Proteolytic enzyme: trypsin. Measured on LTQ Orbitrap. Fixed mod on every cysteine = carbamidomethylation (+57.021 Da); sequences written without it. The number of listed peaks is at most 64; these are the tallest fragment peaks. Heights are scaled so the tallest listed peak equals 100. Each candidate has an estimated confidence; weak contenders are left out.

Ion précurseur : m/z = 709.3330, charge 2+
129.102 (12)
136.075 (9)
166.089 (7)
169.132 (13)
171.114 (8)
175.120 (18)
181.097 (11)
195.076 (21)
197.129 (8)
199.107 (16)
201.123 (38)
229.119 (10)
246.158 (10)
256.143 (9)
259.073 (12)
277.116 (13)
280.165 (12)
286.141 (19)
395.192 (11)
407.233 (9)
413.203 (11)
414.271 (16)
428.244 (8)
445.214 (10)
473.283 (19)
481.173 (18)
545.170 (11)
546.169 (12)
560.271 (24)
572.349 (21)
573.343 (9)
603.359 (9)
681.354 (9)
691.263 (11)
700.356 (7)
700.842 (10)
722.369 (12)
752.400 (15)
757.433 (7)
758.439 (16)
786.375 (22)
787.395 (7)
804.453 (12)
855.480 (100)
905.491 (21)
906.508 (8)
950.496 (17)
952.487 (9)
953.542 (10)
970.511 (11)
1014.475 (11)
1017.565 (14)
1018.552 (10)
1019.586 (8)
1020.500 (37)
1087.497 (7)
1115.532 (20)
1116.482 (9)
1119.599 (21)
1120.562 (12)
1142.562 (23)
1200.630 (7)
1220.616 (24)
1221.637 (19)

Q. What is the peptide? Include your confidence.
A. QM(ox)GDDPWVNLAR (99%)

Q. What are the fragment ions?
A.
- 175.120: y1
- 246.158: y2
- 473.283: y4
- 572.349: y5
- 758.439: y6
- 855.480: y7
- 428.244: y7^2
- 970.511: y8
- 1142.562: y10
- 952.487: y8-18
- 259.073: b2-17
- 545.170: b5-18